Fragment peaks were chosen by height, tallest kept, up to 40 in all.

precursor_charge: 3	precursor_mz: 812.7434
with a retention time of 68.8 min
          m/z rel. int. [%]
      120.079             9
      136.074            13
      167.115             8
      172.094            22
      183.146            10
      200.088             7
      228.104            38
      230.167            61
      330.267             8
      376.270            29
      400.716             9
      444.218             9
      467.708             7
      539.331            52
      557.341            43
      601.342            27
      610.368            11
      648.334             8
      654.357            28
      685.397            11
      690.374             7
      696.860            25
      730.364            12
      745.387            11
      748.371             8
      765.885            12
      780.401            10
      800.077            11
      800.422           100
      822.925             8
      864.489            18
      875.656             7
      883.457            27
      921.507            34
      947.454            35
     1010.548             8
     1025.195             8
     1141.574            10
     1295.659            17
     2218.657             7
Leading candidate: (+229.16)-VK(+100.02)QDM(+15.99)PPPGGYGPIDYK(+229.16)
Reliability: probable
Elemental formula: C105[13C]8H172N22[15N]2O33S | Calculated mass: 2435.2448 Da | Explained intensity: 66% | Backbone bonds with an ion: 11 of 16 | Protein match: NADH dehydrogenase [ubiquinone] 1 alpha subcomplex subunit 13 (Ndufa13, Q9ERS2) | Location: 6-22 | Protein's organism: Mus musculus | Measured neutral mass: 2435.208 Da | Order taken from the database: V1-K2, P8-Y11, P13-I14
Interpreted peaks: 376.270 -> y1, 539.331 -> y2, 654.357 -> y3, 864.489 -> y5, 921.507 -> y6, 1295.659 -> y10, 648.334 -> y10++, 696.860 -> y11++, 745.387 -> y12++, 557.341 -> b2, 685.397 -> b3, 800.422 -> b4, 400.716 -> b4++, 947.454 -> b5, 883.457 -> b5-CH4SO, 136.074 -> Imm-Y, 230.167 -> whole tag

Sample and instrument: The origin of the sample is Mus musculus. Recorded for this sample: run type: fraction series; material: striatum; mixed conditions: vehicle + L-dopa and sitagliptin + L-dopa; fraction: fraction 09. The proteins were cleaved with trypsin. Instrument: Orbitrap Exploris 240 (fragmentation by HCD).